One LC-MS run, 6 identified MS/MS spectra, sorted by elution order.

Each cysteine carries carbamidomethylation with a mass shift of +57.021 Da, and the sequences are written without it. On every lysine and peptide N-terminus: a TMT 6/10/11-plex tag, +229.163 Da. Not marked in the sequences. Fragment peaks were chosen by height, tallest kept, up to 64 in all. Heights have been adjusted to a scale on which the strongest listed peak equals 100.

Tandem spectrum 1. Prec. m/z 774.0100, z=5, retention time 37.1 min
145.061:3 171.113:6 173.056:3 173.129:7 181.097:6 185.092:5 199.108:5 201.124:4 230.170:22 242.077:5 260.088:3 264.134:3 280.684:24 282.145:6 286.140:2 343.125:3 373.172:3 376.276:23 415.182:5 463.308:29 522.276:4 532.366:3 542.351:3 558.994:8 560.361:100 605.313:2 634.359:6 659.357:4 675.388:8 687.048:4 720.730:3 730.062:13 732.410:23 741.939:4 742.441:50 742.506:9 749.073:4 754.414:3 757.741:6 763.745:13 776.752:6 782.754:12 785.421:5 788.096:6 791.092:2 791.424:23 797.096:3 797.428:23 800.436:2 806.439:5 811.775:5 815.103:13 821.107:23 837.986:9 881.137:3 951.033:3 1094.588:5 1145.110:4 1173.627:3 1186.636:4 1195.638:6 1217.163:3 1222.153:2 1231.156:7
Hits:
  EENKTQEKPEGTETTAPTTN[+0.9840]GSLGDPSK selected as M+2, 85%
  EENKTQEKPEGTETTAPTTNGSLGDPSK selected as M+3, 5%
Interpreted peaks, assuming the first: y1+ = 376.276, y2+ = 463.308, y3+ = 560.361, y3++ = 280.684, y4+ = 675.388, y5+ = 732.410, b7++ = 659.357, b8++ = 837.986, b8+++ = 558.994, b10++ = 951.033, b10+++ = 634.359, b12+++ = 687.048, b13++ = 1094.588, b13+++ = 730.062, b14++ = 1145.110, b14+++ = 763.745, b15++ = 1195.638, b15+++ = 797.428, b16++ = 1231.156, b16+++ = 821.107, y3-H2O+ = 542.351, b15-H2O++ = 1186.636, b16-H2O++ = 1222.153, int. GS = 145.061, int. LG = 171.113, int. N[+0.9840]G = 173.056, int. SL-CO = 173.129, int. PT-H2O = 181.097, int. PS = 185.092, int. PT = 199.108, int. SL = 201.124, int. N[+0.9840]GS-H2O = 242.077, int. N[+0.9840]GS = 260.088, int. LGD = 286.140, int. N[+0.9840]GSL = 373.172, int. PTTN[+0.9840] = 415.182, whole tag = 230.170

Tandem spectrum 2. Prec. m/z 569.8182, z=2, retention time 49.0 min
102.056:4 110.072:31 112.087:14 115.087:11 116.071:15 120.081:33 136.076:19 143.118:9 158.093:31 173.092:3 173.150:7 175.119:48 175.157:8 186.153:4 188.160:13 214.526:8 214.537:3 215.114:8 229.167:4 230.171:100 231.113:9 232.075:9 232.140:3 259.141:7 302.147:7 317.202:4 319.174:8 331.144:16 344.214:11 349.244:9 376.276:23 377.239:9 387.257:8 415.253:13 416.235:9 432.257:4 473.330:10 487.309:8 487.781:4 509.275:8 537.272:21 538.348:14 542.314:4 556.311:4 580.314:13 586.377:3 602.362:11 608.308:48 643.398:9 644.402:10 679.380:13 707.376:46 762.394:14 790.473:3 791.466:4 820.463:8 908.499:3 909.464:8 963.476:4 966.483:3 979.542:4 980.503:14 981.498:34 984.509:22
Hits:
  FCAVISGR, 99%
Interpreted peaks: y1+ = 175.119, y2+ = 232.140, y3+ = 319.174, y4+ = 432.257, y6+ = 602.362, y7+ = 762.394, b1+ = 377.239, b2+ = 537.272, b3+ = 608.308, b4+ = 707.376, b5+ = 820.463, y1-NH3+ = 158.093, y2-NH3+ = 215.114, y3-NH3+ = 302.147, a1+ = 349.244, a2+ = 509.275, a3+ = 580.314, a4+ = 679.380, int. CAV = 331.144, immonium R-NH3 = 112.087, immonium F = 120.081, whole tag = 230.171

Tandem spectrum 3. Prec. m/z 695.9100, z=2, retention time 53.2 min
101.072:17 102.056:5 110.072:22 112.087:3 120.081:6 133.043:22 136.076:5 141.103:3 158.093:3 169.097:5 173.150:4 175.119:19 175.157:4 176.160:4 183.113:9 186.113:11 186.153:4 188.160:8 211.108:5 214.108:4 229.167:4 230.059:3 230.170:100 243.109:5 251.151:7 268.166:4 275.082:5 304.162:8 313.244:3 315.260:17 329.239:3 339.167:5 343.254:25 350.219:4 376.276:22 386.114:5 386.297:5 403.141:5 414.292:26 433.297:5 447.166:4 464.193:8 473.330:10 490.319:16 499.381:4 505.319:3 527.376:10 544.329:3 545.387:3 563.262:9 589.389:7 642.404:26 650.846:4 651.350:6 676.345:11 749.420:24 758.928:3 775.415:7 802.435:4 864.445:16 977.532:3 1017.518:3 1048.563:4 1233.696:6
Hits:
  LALN[+0.9840]CVGGK, 99%
Interpreted peaks: y1+ = 376.276, y2+ = 433.297, y3+ = 490.319, y4+ = 589.389, y5+ = 749.420, y6+ = 864.445, y7+ = 977.532, y8+ = 1048.563, b1+ = 343.254, b2+ = 414.292, b3+ = 527.376, b4+ = 642.404, b5+ = 802.435, a1+ = 315.260, a2+ = 386.297, a3+ = 499.381, immonium C(cam) = 133.043, whole tag = 230.170

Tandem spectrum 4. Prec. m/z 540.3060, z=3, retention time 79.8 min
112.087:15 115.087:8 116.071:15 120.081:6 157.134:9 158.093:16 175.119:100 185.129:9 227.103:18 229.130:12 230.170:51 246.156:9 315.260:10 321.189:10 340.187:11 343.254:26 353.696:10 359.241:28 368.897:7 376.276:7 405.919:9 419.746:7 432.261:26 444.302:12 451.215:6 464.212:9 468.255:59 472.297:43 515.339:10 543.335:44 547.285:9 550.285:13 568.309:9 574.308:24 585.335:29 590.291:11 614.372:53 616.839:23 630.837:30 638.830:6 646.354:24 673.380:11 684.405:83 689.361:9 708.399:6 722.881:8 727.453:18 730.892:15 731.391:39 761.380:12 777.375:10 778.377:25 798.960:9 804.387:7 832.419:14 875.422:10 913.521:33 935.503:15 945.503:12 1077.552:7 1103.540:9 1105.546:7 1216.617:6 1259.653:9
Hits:
  LEAALADVPELAR, carrying a sodium ion in place of a proton (+21.982 Da) at an undetermined site, 90%
Interpreted peaks: y1+ = 175.119, y2+ = 246.156, y3+ = 359.241, y5+ = 585.335, y6+ = 684.405, y11++ = 574.308, y12++ = 638.830, b1+ = 343.254, b2+ = 472.297, b3+ = 543.335, b4+ = 614.372, b5+ = 727.453, b7+ = 935.503, y1-NH3+ = 158.093, y2-NH3+ = 229.130, y5-NH3+ = 568.309, y7-NH3+ = 804.387, y8-NH3+ = 875.422, a1+ = 315.260, a2+ = 444.302, a3+ = 515.339, int. AL-CO = 157.134, int. AL = 185.129, int. PE = 227.103, int. PEL = 340.187, immonium R-NH3 = 112.087, whole tag = 230.170

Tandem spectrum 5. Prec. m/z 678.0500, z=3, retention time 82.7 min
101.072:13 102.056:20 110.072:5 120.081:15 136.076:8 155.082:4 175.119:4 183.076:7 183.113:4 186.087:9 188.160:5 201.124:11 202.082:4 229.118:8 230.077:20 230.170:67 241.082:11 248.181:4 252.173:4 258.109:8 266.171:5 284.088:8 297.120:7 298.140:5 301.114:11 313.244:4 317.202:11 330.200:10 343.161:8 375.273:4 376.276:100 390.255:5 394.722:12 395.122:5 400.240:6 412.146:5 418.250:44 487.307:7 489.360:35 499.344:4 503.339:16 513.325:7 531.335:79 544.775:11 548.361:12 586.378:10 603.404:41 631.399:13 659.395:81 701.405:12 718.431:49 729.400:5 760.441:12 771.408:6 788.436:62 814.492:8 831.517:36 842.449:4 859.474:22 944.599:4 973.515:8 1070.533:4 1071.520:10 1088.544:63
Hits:
  STLQEANDILN[+0.9840]NLK, 98%
Interpreted peaks: y1+ = 376.276, y2+ = 489.360, y3+ = 603.404, y4+ = 718.431, y5+ = 831.517, y6+ = 944.599, b1+ = 317.202, b2+ = 418.250, b3+ = 531.335, b4+ = 659.395, b5+ = 788.436, b6+ = 859.474, b7+ = 973.515, b8+ = 1088.544, y3-NH3+ = 586.378, y4-NH3+ = 701.405, y5-NH3+ = 814.492, b2-H2O+ = 400.240, b3-H2O+ = 513.325, b5-NH3+ = 771.408, b6-NH3+ = 842.449, b8-H2O+ = 1070.533, b8-NH3+ = 1071.520, a2+ = 390.255, a3+ = 503.339, a4+ = 631.399, a5+ = 760.441, int. AN = 186.087, int. DI-CO = 201.124, int. ND-CO = 202.082, int. DI = 229.118, int. ND = 230.077, int. QE = 258.109, int. AND = 301.114, int. NDI = 343.161, immonium Q = 101.072, immonium E = 102.056, whole tag = 230.170

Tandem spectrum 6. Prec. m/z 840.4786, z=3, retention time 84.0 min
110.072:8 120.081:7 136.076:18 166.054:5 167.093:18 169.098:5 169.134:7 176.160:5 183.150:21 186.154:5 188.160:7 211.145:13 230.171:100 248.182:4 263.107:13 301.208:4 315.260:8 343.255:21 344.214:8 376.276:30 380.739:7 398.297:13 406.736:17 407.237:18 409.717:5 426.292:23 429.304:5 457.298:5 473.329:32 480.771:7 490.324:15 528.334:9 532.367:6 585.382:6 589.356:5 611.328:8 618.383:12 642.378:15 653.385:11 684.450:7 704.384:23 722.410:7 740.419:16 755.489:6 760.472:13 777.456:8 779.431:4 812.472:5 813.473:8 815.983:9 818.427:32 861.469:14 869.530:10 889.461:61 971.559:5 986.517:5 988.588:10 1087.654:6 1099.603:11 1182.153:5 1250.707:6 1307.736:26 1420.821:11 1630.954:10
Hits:
  PVYDGGAPIIGYVVEMRPK, 99%
Interpreted peaks: y1+ = 376.276, y2+ = 473.329, y4+ = 760.472, y4++ = 380.739, y6+ = 988.588, y7+ = 1087.654, y8+ = 1250.707, y9+ = 1307.736, y10+ = 1420.821, y12+ = 1630.954, y12++ = 815.983, b2+ = 426.292, b3+ = 589.356, b4+ = 704.384, b6+ = 818.427, b7+ = 889.461, b8+ = 986.517, b9+ = 1099.603, y6-NH3+ = 971.559, a2+ = 398.297, a7+ = 861.469, int. AP = 169.098, int. PI-CO = 183.150, int. PI = 211.145, immonium Y = 136.076, whole tag = 230.171

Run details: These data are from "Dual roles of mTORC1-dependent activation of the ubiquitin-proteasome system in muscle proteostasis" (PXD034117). The analysed material came from Mus musculus. Sample details: material: skeletal muscle. Protein digestion was performed with trypsin. Note that the instrument was Q Exactive HF.